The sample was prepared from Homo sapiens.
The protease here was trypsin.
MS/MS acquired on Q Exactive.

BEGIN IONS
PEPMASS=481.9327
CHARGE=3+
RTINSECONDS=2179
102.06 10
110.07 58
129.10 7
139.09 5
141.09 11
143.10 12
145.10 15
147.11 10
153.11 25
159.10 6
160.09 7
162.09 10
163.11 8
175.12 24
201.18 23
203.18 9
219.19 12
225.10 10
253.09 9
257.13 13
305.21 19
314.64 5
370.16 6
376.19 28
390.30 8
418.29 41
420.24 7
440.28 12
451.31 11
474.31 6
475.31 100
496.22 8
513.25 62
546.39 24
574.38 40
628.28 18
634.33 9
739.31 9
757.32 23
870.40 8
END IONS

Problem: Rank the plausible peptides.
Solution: (itraq8)-LGVIEDHSNR
Chance of being right: 99%
Lower-ranked matches: none

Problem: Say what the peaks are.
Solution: 102.06 Imm-E | 110.07 Imm-H | 175.12 y1 | 225.10 internal HS | 253.09 internal DH | 257.13 y4++ | 314.64 y5++ | 370.16 y6-H2O++ | 376.19 y3 | 390.30 a1 | 418.29 b1 | 475.31 b2 | 496.22 y4-NH3 | 513.25 y4 | 546.39 a3 | 574.38 b3 | 628.28 y5 | 739.31 y6-H2O | 757.32 y6 | 870.40 y7